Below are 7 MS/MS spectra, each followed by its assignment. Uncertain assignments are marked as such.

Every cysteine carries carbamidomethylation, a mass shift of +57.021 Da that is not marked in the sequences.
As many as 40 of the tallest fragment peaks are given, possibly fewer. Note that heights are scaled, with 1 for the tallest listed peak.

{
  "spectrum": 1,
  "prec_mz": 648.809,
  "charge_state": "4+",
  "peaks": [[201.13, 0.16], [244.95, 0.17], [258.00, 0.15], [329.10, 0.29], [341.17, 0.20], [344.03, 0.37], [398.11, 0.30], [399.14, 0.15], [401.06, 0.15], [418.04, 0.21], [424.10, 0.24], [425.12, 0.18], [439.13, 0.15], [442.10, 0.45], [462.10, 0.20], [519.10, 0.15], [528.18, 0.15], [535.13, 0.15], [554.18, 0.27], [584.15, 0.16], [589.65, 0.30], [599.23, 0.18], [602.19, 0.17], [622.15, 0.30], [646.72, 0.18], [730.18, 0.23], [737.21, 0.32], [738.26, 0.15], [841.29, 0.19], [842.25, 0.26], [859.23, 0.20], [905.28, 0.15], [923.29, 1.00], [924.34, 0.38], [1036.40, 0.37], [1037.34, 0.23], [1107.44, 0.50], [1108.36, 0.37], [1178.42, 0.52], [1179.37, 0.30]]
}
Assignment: QAEICQEVEDVLAAIWDSHGHGK, high
Theoretical neutral mass: 2591.2075 Da; Bonds covered: 15 of 22; From protein: Isocitrate dehydrogenase [NADP] (Tery_0071, Q11A94); Residues: 303-325
Labelled peaks: 341.17 y3, 398.11 y4, 535.13 y5, 622.15 y6, 737.21 y7, 923.29 y8, 462.10 y8++, 1036.40 y9, 519.10 y9++, 1107.44 y10, 554.18 y10++, 1178.42 y11, 589.65 y11++, 646.72 y12++, 329.10 b3, 442.10 b4, 602.19 b5, 730.18 b6, 859.23 b7, 905.28 y8-H2O, 424.10 b4-H2O, 584.15 b5-H2O, 841.29 b7-H2O, 842.25 b7-NH3, 738.26 y7 isotope, 924.34 y8 isotope, 1037.34 y9 isotope, 1108.36 y10 isotope, 1179.37 y11 isotope

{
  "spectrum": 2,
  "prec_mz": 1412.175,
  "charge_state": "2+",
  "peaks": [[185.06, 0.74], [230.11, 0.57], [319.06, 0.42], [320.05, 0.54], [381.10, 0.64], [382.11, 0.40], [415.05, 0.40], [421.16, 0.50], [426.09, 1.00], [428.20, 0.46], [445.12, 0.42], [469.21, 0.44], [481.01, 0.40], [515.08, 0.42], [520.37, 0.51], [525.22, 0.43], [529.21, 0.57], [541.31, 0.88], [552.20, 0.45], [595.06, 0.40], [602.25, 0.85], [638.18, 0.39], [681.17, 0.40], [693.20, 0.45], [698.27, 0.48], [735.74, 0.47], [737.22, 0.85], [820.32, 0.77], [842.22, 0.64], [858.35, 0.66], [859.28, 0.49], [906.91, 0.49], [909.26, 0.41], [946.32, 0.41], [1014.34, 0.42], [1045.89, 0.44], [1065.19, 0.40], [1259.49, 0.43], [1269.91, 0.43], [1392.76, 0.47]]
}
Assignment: VIGFDYFDTESLLNSLSGQDQISM(ox)K, low
Labelled peaks: 381.10 y3, 737.22 y6, 1065.19 y19++, 842.22 b7, 185.06 a2

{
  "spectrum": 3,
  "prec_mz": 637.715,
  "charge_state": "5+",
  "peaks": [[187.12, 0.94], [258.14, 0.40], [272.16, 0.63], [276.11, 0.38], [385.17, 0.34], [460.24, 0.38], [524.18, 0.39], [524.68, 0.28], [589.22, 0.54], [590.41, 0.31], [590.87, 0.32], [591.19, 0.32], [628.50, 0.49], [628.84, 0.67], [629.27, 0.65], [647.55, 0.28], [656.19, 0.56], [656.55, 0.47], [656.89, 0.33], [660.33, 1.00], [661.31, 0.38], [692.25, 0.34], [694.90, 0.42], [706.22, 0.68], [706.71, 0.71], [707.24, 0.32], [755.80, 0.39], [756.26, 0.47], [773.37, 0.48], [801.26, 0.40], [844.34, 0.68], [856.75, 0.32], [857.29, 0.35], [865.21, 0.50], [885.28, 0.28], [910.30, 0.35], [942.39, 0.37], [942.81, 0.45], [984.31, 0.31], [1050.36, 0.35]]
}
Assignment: RFEAYGWHVQHVSDGNTNLEAIAEAIEK, high
Theoretical neutral mass: 3183.5374 Da; Bonds covered: 13 of 27; From protein: Transketolase (Tery_0450, Q119B5); Residues: 210-237
Labelled peaks: 276.11 y2, 460.24 y4, 589.22 y5, 660.33 y6, 773.37 y7, 844.34 y8, 910.30 b7, 524.18 b8++, 755.80 b12++, 857.29 b14++, 885.28 b15++, 590.87 b15+++, 942.81 b16++, 1050.36 b18++, 661.31 y6 isotope

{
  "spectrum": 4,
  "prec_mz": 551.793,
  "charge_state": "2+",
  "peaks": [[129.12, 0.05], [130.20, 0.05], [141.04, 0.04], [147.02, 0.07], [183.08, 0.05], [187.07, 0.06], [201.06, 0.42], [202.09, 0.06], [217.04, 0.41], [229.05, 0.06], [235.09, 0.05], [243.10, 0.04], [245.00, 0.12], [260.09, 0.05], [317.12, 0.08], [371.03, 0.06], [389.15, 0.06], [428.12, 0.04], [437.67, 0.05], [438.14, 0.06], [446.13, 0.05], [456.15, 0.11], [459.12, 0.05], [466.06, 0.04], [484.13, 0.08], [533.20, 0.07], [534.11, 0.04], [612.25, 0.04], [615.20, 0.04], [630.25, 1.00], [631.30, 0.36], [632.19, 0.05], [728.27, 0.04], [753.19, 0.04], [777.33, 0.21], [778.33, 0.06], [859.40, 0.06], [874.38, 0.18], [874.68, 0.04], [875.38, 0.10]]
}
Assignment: DIPFPSEGIK, high
Theoretical neutral mass: 1101.5706 Da; Bonds covered: 8 of 9; From protein: PBS lyase HEAT-like repeat (Tery_0995, Q117F1); Residues: 96-105
Labelled peaks: 147.02 y1, 260.09 y2, 317.12 y3, 446.13 y4, 533.20 y5, 630.25 y6, 777.33 y7, 389.15 y7++, 874.38 y8, 437.67 y8++, 229.05 b2, 129.12 y1-H2O, 243.10 y2-NH3, 428.12 y4-H2O, 612.25 y6-H2O, 456.15 b4-NH3, 201.06 a2, 631.30 y6 isotope, 778.33 y7 isotope

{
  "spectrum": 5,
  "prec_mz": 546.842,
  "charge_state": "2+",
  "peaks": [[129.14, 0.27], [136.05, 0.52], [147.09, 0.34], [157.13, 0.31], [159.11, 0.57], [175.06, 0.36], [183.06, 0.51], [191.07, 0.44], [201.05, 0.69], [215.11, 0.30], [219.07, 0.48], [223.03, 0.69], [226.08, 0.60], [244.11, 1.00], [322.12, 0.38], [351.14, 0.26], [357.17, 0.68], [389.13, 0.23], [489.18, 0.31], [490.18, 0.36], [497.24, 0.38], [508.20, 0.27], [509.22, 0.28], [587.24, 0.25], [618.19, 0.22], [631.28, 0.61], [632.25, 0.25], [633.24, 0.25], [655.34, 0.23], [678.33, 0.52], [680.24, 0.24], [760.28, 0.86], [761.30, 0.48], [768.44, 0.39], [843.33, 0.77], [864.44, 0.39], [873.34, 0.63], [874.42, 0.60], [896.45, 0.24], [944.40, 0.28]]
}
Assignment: VPQIAQVPIK, fairly high
Theoretical neutral mass: 1091.6703 Da; Bonds covered: 7 of 9; From protein: Peptidase S1 and S6, chymotrypsin/Hap (Tery_4416, Q10WH0); Residues: 62-71
Labelled peaks: 147.09 y1, 357.17 y3, 655.34 y6, 768.44 y7, 896.45 y8, 497.24 y9++, 509.22 b5, 129.14 y1-H2O

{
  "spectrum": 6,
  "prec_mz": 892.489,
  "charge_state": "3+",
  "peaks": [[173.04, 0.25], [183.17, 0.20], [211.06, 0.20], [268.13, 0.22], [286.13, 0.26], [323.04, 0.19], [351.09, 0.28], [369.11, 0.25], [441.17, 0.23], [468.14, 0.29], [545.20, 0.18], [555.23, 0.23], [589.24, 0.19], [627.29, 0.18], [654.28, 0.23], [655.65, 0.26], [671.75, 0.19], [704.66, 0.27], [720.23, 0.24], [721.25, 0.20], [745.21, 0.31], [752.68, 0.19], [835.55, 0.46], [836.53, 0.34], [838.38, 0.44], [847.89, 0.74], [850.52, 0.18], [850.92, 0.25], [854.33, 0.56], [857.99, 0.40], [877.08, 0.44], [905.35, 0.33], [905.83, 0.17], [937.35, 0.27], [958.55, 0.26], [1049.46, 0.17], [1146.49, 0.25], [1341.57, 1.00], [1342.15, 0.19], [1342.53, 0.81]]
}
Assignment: TAIINASPVPIGTVPVYQAVESVHGR, fairly high
Theoretical neutral mass: 2674.4442 Da; Bonds covered: 9 of 25; From protein: Phosphomethylpyrimidine synthase (thiC, Q111Z9); Residues: 123-148
Labelled peaks: 369.11 y3, 468.14 y4, 555.23 y5, 854.33 y8, 1341.57 y12, 671.75 y12++, 905.35 y17++, 173.04 b2, 286.13 b3, 847.89 b17++, 351.09 y3-H2O, 268.13 b3-H2O, 654.28 b7-NH3, 838.38 b17-H2O++

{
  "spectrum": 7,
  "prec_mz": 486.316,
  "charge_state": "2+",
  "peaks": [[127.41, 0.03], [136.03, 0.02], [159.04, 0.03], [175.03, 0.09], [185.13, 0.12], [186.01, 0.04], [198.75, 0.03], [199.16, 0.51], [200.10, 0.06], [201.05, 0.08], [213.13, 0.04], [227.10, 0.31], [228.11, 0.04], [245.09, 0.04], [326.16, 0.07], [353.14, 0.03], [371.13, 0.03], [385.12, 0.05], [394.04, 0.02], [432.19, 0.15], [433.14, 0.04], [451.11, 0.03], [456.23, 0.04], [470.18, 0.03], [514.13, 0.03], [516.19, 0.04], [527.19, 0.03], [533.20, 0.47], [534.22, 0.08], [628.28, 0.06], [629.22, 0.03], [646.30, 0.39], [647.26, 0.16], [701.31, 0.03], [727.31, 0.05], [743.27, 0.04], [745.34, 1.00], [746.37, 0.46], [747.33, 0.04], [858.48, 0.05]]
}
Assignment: LIVITGISR, high
Theoretical neutral mass: 970.6175 Da; Bonds covered: 6 of 8; From protein: Short-chain dehydrogenase/reductase SDR (Tery_3992, Q10XK9); Residues: 4-12
Labelled peaks: 175.03 y1, 432.19 y4, 533.20 y5, 646.30 y6, 745.34 y7, 858.48 y8, 227.10 b2, 326.16 b3, 245.09 y2-NH3, 516.19 y5-NH3, 628.28 y6-H2O, 727.31 y7-H2O, 199.16 a2, 433.14 y4 isotope, 534.22 y5 isotope, 647.26 y6 isotope, 746.37 y7 isotope

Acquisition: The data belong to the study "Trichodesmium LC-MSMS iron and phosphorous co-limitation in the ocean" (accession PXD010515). Sample organism: Trichodesmium erythraeum IMS101. Experimental condition: strain: IMS101. For digestion, trypsin was used. Recorded on Orbitrap Fusion. Fragment masses are of low resolution, good to about 0.5 m/z.